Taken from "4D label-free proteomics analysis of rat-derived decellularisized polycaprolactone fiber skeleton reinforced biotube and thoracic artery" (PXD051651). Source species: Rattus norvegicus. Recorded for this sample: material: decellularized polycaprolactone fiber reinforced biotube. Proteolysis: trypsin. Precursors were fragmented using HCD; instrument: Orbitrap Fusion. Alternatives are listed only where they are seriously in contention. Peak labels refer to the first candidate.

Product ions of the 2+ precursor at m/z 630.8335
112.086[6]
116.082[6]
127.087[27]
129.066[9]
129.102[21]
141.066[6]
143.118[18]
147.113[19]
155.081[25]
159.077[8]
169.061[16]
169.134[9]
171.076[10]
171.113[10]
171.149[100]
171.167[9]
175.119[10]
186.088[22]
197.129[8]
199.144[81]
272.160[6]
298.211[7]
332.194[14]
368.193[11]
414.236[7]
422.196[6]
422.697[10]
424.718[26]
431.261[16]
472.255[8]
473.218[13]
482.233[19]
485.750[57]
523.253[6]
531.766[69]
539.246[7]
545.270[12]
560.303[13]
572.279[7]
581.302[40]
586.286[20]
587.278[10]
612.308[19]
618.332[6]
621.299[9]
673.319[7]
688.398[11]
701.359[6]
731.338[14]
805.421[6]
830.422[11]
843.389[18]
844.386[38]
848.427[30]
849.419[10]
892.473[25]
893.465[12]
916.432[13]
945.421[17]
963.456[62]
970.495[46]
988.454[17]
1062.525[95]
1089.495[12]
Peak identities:
ion	m/z
y1-H2O	129.102
y1	147.113
a2	171.149
int. GQ	186.088
b2	199.144
b3	298.211
y3	332.194
y4-NH3	414.236
y7++	424.718
y4	431.261
y8++	482.233
y9-NH3++	523.253
y9++	531.766
y5	560.303
y10++	581.302
y6	688.398
b6	701.359
y7	848.427
y8	963.456
y9	1062.525
Suggested sequence: VVVDC(cam)KEVGQK
Chance of being right: 99%
Runners-up: -
Mods: carbamidomethylation on C5; Calculated mass: 1259.6544 Da; Matched intensity: 52%; Residues the ladder does not order: G9-Q10